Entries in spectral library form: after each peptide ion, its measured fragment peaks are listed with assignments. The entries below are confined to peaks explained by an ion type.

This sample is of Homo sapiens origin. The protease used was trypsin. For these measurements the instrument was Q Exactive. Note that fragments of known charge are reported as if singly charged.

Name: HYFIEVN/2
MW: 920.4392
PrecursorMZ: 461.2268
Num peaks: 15
215.10 6 y2-NH3
232.13 19 y2
273.13 30 a2
283.14 4 YF-CO internal
301.13 100 b2
311.14 8 YF internal
424.22 4 YFI internal
430.18 54 b3-H2O
448.20 54 b3
533.29 12 a4
561.28 47 b4
662.33 16 a5
690.32 87 b5
761.39 7 a6
789.39 13 b6
How sure: good